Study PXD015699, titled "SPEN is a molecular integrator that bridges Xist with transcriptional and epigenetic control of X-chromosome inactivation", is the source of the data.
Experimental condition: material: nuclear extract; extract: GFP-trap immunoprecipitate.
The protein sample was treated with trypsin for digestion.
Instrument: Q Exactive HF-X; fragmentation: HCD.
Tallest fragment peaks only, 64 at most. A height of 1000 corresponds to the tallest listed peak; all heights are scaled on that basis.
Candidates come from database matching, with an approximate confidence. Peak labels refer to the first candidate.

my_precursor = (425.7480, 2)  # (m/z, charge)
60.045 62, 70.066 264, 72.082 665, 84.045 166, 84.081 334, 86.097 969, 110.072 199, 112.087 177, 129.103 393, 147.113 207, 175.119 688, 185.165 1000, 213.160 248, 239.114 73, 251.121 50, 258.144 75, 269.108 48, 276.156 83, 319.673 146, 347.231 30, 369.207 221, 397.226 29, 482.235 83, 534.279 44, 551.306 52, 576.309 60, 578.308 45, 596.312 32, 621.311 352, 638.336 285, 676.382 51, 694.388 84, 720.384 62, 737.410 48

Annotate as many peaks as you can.
175.119 is y1, 551.306 is y4, 276.156 is y4 2+, 638.336 is y5, 319.673 is y5 2+, 737.410 is y6, 369.207 is y6 2+, 213.160 is b2, 676.382 is b6, 534.279 is y4-NH3, 621.311 is y5-NH3, 720.384 is y6-NH3, 185.165 is a2, 60.045 is imm(S), 72.082 is imm(V), 86.097 is imm(L/I), 112.087 is imm(R-NH3)

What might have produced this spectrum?
LVSGYRR (0.95)

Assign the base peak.
Ion: a2. m/z: 185.165. Corresponds to the first 2 residues (LV), charge 1+, minus CO.